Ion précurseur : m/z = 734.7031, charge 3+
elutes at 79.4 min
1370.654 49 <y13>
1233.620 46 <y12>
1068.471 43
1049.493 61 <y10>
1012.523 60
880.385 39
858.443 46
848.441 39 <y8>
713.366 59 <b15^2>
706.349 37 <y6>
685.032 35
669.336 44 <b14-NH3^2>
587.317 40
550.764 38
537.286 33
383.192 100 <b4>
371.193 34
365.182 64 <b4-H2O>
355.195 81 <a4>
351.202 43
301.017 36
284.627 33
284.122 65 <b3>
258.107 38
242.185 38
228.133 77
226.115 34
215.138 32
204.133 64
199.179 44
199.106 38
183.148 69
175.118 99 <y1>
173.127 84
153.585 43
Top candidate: (-17.03)-QATVIAAGHHALSNAAAVMTER
Posterior probability: 90%
Mods: cyclisation to pyroglutamate on the N-terminus
Chemical formula: C93H152N30O30S
Theoretical neutral mass: 2201.1011 Da
Error: -6.2 ppm
Bonds covered: 9 of 21
Organism: Nitrospira moscoviensis
Observed mass: 2201.087 Da

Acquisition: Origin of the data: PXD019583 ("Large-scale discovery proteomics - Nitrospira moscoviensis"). Sample species: Nitrospira moscoviensis. Conditions of this sample: run type: fraction series; strain: M-1; genome: NZ_CP011801.1; material: cells; medium: NOB mineral salts medium with nitrite; setting: membrane bioreactor, steady state; extract: soluble protein fraction, high pH reversed-phase fractionated; fraction: high pH fraction 7. Cleaved with trypsin. Note that the instrument was Q Exactive.